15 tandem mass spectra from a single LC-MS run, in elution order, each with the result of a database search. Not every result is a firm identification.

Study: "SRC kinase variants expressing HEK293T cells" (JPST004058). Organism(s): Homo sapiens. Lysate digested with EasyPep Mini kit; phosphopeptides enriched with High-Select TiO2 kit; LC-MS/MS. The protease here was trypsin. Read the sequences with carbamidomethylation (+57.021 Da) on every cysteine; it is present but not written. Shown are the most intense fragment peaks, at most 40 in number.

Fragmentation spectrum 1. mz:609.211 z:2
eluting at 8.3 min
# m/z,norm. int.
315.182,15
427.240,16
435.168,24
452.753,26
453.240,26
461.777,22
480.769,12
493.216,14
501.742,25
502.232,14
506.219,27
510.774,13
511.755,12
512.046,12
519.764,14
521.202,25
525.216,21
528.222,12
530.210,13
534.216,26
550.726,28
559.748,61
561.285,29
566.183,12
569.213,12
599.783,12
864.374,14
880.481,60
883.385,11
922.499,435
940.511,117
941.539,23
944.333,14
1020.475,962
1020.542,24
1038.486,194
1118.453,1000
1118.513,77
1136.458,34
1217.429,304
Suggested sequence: SYS[+79.9663]EHDDER 50%; else S[+79.9663]YSEHDDER 25%; else SY[+79.9663]SEHDDER 15%
Matched peaks, assuming the first:
435.168  y7-H3PO4++
534.216  y4

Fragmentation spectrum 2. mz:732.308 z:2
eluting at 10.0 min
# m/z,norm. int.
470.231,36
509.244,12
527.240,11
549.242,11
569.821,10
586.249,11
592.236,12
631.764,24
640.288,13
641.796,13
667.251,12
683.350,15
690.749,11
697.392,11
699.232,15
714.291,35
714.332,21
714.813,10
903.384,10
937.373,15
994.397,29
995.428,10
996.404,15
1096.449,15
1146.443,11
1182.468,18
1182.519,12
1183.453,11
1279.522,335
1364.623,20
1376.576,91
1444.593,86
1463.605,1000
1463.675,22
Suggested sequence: SPPSTGSTY[+79.9663]GSSQK 75%; else anything else 25%
Matched peaks:
470.231  b5
509.244  b6-H2O
527.240  b6
937.373  y8
994.397  y9
1182.468  y11
1279.522  y12
1376.576  y13
1463.605  precursor

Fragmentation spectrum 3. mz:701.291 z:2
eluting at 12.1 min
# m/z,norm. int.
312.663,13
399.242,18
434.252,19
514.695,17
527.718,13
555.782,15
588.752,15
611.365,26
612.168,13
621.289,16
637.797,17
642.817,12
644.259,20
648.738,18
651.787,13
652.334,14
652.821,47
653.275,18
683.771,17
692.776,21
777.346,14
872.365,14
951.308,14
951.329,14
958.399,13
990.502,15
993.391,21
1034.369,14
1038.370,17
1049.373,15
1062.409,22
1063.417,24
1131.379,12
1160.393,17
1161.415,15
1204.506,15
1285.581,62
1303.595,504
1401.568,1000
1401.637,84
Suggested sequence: KLS[+79.9663]SETY[+79.9663]SQAK 60%; else KLS[+79.9663]S[+79.9663]ETYSQAK 10%; else KLS[+79.9663]SET[+79.9663]YSQAK 5%; else KLS[+79.9663]SETYS[+79.9663]QAK 5%; else anything else 20%
Matched peaks, assuming the first:
692.776  precursor-NH3++
951.329  b7-H2O
958.399  b8-H3PO4
993.391  y8
1038.370  b8-H2O
1062.409  y9-H3PO4
1063.417  y9-H3PO4 13C
1160.393  y9
1401.568  precursor

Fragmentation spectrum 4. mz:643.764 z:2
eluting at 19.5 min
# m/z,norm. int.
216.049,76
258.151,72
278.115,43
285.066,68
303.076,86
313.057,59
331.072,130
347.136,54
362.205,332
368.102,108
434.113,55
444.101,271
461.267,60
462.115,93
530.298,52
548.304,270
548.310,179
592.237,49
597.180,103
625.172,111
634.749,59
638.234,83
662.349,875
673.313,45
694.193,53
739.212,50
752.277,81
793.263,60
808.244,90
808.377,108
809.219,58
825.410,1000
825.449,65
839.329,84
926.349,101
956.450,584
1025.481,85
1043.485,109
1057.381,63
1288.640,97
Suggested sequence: Y[+79.9663]SMYNSVSQK 99%
Modified residues: phosphorylation on Y1
Theoretical neutral mass: 1285.5050 Da
Order taken from the database: S8-K10
Matched peaks:
278.115  YN internal
303.076  a2
313.057  b2-H2O
331.072  b2
362.205  y3
434.113  a3
444.101  b3-H2O
461.267  y4
462.115  b3
530.298  y5-H2O
548.304  y5
597.180  a4
625.172  b4
634.749  precursor-H2O++
662.349  y6
739.212  b5
808.244  b6-H2O
808.377  y7-NH3
809.219  b6-NH3
825.410  y7
956.450  y8
1025.481  y9-H2O
1043.485  y9

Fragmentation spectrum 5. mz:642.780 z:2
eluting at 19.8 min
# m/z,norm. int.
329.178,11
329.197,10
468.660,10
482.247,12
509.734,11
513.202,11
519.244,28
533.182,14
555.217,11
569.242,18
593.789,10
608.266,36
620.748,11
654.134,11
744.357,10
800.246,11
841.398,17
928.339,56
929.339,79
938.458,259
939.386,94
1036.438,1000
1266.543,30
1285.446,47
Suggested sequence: FTPPAESGS[+79.9663]PSK 65%; else FTPPAESGSPS[+79.9663]K 20%
Matched peaks, assuming the first:
555.217  y5
569.242  y11++
593.789  precursor-H3PO4++
744.357  y8-H3PO4
841.398  y9-H3PO4
938.458  y10-H3PO4
939.386  y9
1036.438  y10

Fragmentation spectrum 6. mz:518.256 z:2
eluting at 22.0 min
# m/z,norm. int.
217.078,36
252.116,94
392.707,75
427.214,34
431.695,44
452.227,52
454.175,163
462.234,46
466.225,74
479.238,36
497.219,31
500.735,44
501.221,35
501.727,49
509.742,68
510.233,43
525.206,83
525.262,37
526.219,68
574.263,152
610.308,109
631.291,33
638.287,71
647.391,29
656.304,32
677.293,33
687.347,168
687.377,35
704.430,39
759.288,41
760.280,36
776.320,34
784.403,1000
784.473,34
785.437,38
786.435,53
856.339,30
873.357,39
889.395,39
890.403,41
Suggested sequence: NHPLY[+79.9663]ALK 99%
Modified residues: phosphorylation on Y5
Theoretical neutral mass: 1034.4950 Da
Order taken from the database: N1-H2, Y5-A6
Matched peaks:
392.707  y6++
454.175  PLY[+79.9663] internal
509.742  precursor-NH3++
574.263  y4
687.347  y5
759.288  b6-NH3
776.320  b6
784.403  y6
889.395  b7
890.403  b7 13C

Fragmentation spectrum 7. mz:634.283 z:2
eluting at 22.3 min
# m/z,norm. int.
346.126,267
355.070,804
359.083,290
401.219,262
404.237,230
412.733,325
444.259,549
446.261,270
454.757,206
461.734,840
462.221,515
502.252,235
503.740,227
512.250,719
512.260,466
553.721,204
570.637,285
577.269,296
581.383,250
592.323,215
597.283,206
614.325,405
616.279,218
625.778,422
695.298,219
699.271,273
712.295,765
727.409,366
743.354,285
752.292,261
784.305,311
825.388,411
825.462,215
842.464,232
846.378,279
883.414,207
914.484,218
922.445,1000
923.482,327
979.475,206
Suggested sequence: DETPLST[+79.9663]PTAR 80%; else DETPLS[+79.9663]TPTAR 20%
Matched peaks, assuming the first:
346.126  b3
412.733  y8-H3PO4++
444.259  y4
503.740  y9-NH3++
512.250  y9++
614.325  y6-H3PO4
625.778  precursor-NH3++
727.409  y7-H3PO4
825.388  y7
922.445  y8

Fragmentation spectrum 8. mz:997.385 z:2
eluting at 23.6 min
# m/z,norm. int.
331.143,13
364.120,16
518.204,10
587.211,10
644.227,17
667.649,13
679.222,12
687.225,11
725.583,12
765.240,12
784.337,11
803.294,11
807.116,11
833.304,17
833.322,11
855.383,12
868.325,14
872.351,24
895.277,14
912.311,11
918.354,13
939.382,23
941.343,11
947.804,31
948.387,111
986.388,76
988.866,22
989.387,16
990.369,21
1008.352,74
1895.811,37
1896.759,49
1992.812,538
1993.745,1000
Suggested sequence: CVACECDLGGSSS[+79.9663]GAEVR 20%; else CVACECDLGGS[+79.9663]SSGAEVR 20%; else CVACECDLGGSS[+79.9663]SGAEVR 20%; else anything else 40%
Matched peaks, assuming the first:
331.143  b3
872.351  y8
895.277  b7
948.387  precursor-H3PO4++
986.388  y10
988.866  precursor-NH3++
1008.352  b8
1993.745  precursor

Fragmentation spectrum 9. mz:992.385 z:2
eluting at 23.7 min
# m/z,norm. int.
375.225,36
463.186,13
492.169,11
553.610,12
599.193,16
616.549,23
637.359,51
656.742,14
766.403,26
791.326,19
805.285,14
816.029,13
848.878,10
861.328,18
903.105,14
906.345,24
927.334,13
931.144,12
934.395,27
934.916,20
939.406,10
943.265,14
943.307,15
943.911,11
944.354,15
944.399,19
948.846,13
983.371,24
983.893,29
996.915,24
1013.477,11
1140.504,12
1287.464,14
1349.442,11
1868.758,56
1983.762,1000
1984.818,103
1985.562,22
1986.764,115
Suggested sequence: TADSSSS[+79.9663]EDEEEYVVEK 25%; else TADSSS[+79.9663]SEDEEEYVVEK 20%; else TADS[+79.9663]SSSEDEEEYVVEK 20%; else TADSS[+79.9663]SSEDEEEYVVEK 20%
Matched peaks, assuming the first:
375.225  y3
637.359  y5
766.403  y6
906.345  y15++
983.371  precursor-H2O++
1983.762  precursor

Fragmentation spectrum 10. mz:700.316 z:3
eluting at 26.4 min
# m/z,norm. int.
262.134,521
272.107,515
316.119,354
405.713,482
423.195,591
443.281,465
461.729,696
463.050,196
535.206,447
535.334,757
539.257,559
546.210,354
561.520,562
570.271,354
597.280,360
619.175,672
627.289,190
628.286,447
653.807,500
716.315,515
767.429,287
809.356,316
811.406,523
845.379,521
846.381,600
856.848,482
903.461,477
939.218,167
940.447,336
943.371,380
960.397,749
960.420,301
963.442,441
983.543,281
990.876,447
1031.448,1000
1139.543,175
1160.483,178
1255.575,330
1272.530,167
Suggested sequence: THSVNGITEEADPTIY[+79.9663]SGK 90%
Modified residues: phosphorylation on Y16
Theoretical neutral mass: 2097.9256 Da
Order taken from the database: T1-N5, G6-T8, P13-K19
Matched peaks:
405.713  b8++
423.195  y7++
539.257  b5
570.271  b11++
845.379  y7
943.371  y8-NH3
960.397  y8
1031.448  y9
1139.543  b11
1160.483  y10

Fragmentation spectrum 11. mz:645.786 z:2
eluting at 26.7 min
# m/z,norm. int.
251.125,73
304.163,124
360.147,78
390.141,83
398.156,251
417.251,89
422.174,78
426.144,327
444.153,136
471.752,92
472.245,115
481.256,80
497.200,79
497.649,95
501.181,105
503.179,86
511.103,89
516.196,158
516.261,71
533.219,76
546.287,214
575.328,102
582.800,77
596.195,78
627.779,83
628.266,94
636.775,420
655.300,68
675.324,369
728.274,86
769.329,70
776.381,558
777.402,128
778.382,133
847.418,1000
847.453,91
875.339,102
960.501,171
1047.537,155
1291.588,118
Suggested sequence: Y[+79.9663]SLATEEIER 99%
Modified residues: phosphorylation on Y1
Theoretical neutral mass: 1289.5541 Da
Order taken from the database: E9-R10
Matched peaks:
304.163  y2
417.251  y3
426.144  b3-H2O
444.153  b3
471.752  y8-H2O++
472.245  y8-NH3++
546.287  y4
636.775  precursor-H2O++
675.324  y5
776.381  y6
847.418  y7
960.501  y8
1047.537  y9

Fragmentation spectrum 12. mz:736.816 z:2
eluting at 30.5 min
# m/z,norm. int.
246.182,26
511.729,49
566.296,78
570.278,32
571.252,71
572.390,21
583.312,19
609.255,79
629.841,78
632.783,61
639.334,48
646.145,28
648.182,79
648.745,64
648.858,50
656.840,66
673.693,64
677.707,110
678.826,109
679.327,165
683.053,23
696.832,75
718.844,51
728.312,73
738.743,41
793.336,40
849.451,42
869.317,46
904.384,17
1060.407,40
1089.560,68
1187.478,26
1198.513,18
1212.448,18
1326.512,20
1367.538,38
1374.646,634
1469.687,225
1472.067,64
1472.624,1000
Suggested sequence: REPTVS[+79.9663]SFY[+79.9663]VK 45%; else REPTVSS[+79.9663]FY[+79.9663]VK 35%; else REPTVS[+79.9663]S[+79.9663]FYVK 10%
Matched peaks, assuming the first:
246.182  y2
566.296  b5-NH3
583.312  b5
728.312  precursor-NH3++
1187.478  y9
1326.512  b10
1472.624  precursor

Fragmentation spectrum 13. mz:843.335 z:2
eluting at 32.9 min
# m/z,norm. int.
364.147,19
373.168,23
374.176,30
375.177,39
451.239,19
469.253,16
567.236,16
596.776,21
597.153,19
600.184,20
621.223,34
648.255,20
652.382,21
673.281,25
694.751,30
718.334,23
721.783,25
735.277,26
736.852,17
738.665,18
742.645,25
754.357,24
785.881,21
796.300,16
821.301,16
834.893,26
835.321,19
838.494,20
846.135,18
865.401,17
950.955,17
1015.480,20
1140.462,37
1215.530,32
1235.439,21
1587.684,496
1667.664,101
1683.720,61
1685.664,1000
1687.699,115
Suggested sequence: DKEPFTFSS[+79.9663]PAS[+79.9663]GR 40%; else DKEPFTFS[+79.9663]S[+79.9663]PASGR 25%; else DKEPFTFS[+79.9663]SPAS[+79.9663]GR 25%
Matched peaks, assuming the first:
373.168  b3
718.334  b6
865.401  b7

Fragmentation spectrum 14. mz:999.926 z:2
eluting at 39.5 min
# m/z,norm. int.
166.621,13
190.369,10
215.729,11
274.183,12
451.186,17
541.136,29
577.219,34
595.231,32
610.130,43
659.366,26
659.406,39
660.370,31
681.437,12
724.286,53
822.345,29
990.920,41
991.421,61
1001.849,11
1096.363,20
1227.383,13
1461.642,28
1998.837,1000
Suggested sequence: TGYESGEY[+79.9663]EMLGEGLGVK 90%
Modified residues: phosphorylation on Y8
Theoretical neutral mass: 1997.8329 Da
Order taken from the database: T1-E4, Y8-E9, G12-K18
Matched peaks:
451.186  b4
577.219  b6-H2O
595.231  b6
659.366  y7
724.286  b7
990.920  precursor-H2O++
991.421  precursor-NH3++
1096.363  b9
1227.383  b10
1461.642  y13

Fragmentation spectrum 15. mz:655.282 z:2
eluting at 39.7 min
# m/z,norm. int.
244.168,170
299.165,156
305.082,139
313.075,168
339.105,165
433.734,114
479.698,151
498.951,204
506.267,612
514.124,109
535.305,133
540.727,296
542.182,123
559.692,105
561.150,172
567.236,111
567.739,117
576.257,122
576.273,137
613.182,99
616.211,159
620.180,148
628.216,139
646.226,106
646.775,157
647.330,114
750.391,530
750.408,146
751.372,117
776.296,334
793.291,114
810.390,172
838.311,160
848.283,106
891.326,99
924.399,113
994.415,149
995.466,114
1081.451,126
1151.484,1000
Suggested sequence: SAASY[+79.9663]MLFDPK 90%; else SAAS[+79.9663]YMLFDPK 5%
Modified residues: phosphorylation on Y5
Theoretical neutral mass: 1308.5461 Da
Order taken from the database: S1-A2, S4-Y5, M6-L7, F8-D9, P10-K11
Matched peaks, assuming the first:
244.168  y2
506.267  y4
540.727  y8++
567.236  y9-H2O++
567.739  y9-NH3++
576.257  y9++
646.775  precursor-NH3++
750.391  y6
1151.484  y9